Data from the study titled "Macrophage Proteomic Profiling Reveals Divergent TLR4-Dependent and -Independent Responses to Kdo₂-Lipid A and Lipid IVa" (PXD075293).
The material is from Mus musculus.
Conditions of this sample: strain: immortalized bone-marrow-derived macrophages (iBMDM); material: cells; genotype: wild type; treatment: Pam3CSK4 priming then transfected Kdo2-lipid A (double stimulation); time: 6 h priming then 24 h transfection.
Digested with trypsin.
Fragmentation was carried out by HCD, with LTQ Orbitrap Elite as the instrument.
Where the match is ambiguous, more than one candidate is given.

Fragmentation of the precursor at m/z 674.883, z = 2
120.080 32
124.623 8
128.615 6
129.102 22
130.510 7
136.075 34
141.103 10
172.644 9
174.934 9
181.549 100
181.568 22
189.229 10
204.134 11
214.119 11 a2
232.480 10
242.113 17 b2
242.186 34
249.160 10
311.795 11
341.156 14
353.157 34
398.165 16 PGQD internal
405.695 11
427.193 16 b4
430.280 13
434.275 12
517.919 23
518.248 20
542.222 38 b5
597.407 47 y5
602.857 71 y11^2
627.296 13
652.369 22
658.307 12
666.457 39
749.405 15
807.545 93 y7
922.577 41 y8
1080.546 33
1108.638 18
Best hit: (+57.02)-SPGQDPIPIVLR
Conf.: about even
Other candidates: none
Measured neutral mass: 1347.751 Da